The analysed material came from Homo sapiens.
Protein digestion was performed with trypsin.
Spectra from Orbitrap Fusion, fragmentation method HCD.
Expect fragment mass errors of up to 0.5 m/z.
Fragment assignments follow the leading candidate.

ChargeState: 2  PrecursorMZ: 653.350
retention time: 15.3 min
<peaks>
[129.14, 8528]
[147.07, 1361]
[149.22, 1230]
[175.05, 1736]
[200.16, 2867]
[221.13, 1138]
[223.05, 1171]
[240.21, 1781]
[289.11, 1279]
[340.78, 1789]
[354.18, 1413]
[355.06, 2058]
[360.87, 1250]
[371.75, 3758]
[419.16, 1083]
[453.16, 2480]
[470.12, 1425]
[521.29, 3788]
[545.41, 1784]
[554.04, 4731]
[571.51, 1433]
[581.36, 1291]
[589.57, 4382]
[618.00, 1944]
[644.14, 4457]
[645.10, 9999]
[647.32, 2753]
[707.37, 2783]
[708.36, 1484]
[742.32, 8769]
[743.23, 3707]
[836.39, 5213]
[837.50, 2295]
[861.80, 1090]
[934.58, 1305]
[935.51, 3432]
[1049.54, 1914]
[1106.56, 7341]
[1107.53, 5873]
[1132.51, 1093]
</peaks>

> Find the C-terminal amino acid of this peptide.
Lysine, K.

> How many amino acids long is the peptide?
Number of residues: 12.

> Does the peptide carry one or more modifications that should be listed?
No modification to report.

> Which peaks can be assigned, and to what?
m/z 147.07: y1 +K
m/z 521.29: y4 +AFR
m/z 707.37: y6 +AD
m/z 836.39: y7 +E
m/z 935.51: y8 +V
m/z 1049.54: y9 +N
m/z 1106.56: y10 +G
m/z 554.04: y10++
m/z 618.00: y11++ +K
m/z 200.16: b2 +AK
m/z 129.14: y1-H2O
m/z 240.21: b3-NH3
m/z 354.18: b4-NH3
m/z 453.16: b5-NH3
m/z 581.36: b6-H2O
m/z 644.14: prec-H2O++
m/z 708.36: y6 isotope
m/z 837.50: y7 isotope
m/z 1107.53: y10 isotope

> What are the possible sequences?
1) AKGNVEADAFRK, 0.99

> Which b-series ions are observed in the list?
b2.

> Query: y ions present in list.
y1, y4, y6, y7, y8, y9, y10 and y11.